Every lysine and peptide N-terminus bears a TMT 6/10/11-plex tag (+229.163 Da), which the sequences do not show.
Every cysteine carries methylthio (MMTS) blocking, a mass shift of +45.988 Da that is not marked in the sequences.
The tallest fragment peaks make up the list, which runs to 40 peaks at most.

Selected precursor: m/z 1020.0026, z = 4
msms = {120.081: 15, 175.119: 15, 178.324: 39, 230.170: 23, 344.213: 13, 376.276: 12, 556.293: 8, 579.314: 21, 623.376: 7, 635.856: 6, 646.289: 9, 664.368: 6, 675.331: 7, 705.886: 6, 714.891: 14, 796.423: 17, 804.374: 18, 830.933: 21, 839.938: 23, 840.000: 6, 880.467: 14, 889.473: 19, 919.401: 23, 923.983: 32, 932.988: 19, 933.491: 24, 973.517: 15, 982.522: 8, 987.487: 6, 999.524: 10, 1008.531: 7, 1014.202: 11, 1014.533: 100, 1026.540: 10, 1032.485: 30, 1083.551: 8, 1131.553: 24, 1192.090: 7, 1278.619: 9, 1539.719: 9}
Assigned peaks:
m/z 175.12: y1+ +R
m/z 675.33: y5+
m/z 804.37: y6+ +E
m/z 919.40: y7+ +D
m/z 1032.49: y8+ +L
m/z 1131.55: y9+ +V
m/z 1278.62: y10+ +F
m/z 1539.72: y13+ +SSS
m/z 344.21: b1+ +N
m/z 556.29: b3+ +PD
m/z 579.31: b6++ +KED
m/z 635.86: b7++ +L
m/z 664.37: b8++ +G
m/z 714.89: b9++ +T
m/z 796.42: b10++ +Y
m/z 839.94: b11++ +S
m/z 889.47: b12++ +V
m/z 932.99: b13++ +S
m/z 982.52: b14++ +V
m/z 1083.55: b16++ +SD
m/z 705.89: b9-H2O++
m/z 830.93: b11-H2O++
m/z 880.47: b12-H2O++
m/z 923.98: b13-H2O++
m/z 973.52: b14-H2O++
m/z 120.08: Imm-F
m/z 230.17: whole tag
m/z 933.49: b13++ isotope
Candidate: NPDKEDLGTYSVSVSDTDGVSSSFVLDEEELER (weak); NPDKEDIGTYSVSVSDTDGVSSSFVLDEEELER (weak)
Leucine and isoleucine cannot be told apart here.
Measured neutral mass: 4075.981 Da

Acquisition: Organism(s): Mus musculus. The sample: strain: C57BL/6J; material: quadriceps muscle; extract: TiO2 phosphopeptide enrichment (acetyl-lysine flow-through); sex: male; mixed groups: young, aged, aged + Corylin, pooled reference. The protease used was trypsin. Instrument for these spectra: Orbitrap Fusion Lumos.